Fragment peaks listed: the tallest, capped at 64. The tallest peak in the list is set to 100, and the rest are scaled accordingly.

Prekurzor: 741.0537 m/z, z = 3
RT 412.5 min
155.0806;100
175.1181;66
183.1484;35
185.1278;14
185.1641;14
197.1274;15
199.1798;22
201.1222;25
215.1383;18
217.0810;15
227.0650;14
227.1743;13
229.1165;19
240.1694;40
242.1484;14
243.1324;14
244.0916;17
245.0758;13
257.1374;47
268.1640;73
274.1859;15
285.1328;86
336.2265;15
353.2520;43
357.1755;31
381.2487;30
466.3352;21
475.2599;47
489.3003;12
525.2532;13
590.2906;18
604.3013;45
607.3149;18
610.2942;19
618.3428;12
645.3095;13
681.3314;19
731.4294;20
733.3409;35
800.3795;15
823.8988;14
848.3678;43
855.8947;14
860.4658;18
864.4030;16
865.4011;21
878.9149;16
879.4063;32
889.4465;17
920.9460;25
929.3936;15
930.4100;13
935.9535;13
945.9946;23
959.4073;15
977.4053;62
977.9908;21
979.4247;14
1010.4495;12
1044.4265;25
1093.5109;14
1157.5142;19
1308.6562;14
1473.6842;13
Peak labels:
175.1181: y1+ +R
645.3095: y5+
929.3936: y7+ +HM[Oxidation]
1044.4265: y8+ +D
1157.5142: y9+ +I
800.3795: y13++
864.4030: y14++ +Q
920.9460: y15++ +L
155.0806: b2+ +GP
268.1640: b3+ +I
381.2487: b4+ +L
865.4011: y7-CH4SO+
1093.5109: y9-CH4SO+
855.8947: y14-NH3++
240.1694: a3+
353.2520: a4+
357.1755: internal LQD
Proposed sequence: GPILLQDITLIDHM[Oxidation]AHFDR
Certainty: near certain
Next best: nothing close
PTMs: oxidation on M14 | Molecular formula: C99H157N27O29S | Theoretical neutral mass: 2220.1361 Da | Matched intensity: 35% | Cleavages seen: 10 of 18 | Observed mass: 2220.139 Da | Order not fixed by the main ion series: G1-P2, D7-L10, H13-M14, A15-D18
Probably mixed in: HFPDLAEEAFDKQIDLIEDEESNVR (4+), giving y2+ 274.1859, b2+ 285.1328, y4+ 475.2599, y5+ 604.3013, b5+ 610.2942, b6+ 681.3314, y6+ 733.3409, y7+ 848.3678, b9+ 1010.4495

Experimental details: Organism(s): Trichoplax sp. H2. Conditions of this sample: material: whole animals. Digested with trypsin. Instrument and fragmentation method: Q Exactive, HCD.